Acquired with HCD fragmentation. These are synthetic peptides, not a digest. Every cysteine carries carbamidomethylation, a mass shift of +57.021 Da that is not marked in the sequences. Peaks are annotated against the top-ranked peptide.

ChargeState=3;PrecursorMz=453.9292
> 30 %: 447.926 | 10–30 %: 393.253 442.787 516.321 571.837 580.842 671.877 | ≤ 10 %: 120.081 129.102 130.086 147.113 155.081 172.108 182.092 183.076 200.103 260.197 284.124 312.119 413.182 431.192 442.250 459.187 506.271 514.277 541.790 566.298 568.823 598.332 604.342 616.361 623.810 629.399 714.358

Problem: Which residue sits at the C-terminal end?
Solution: Lysine, written K.

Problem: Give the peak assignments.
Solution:
120.081  Imm-F
129.102  y1-H2O
130.086  y1-NH3
147.113  y1
172.108  a2
182.092  b2-H2O
183.076  b2-NH3
200.103  b2
260.197  y2
312.119  b3-NH3
393.253  y7++
442.787  y8++
447.926  p-H2O+++
459.187  b4-NH3
506.271  b9-H2O++
541.790  b10-H2O++
571.837  y10-H2O++
580.842  y10++
598.332  b11-H2O++
616.361  y11++
629.399  y6
714.358  b6-NH3

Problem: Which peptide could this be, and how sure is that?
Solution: QAEFVRIGQALK, probability 0.99